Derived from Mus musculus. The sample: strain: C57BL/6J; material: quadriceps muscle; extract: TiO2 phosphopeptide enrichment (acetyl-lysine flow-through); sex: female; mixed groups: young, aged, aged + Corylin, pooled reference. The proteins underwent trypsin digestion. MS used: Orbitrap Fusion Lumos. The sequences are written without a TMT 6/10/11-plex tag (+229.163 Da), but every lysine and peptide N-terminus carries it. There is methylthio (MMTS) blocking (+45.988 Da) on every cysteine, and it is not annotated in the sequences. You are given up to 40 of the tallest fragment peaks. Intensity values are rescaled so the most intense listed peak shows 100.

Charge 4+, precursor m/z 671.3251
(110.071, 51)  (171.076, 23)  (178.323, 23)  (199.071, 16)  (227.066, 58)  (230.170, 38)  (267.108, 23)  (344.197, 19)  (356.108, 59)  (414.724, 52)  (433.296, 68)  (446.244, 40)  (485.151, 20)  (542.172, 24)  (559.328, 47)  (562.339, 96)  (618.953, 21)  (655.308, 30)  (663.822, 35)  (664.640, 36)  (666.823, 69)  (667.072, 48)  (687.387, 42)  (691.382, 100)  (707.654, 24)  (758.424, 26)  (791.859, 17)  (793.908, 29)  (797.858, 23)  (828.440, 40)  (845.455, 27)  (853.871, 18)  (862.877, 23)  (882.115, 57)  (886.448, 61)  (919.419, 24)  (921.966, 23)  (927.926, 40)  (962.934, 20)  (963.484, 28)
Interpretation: SELQASLEEAEASLEHEEGK plus a calcium ion in place of two protons (+37.947 Da), site not determined (90%)
Assignments: 691.382 y4; 562.339 y3; 666.823 prec-H2O⁴⁺; 433.296 y2; 414.724 y5²⁺; 110.071 imm H; 667.072 prec-NH3⁴⁺; 559.328 b3; 687.387 b4; 828.440 y5; 446.244 b2; 230.170 tag ion; 845.455 b6; 758.424 b5; 919.419 y14²⁺; 862.877 y13²⁺; 267.108 int. EH; 962.934 y15²⁺; 853.871 y13-H2O²⁺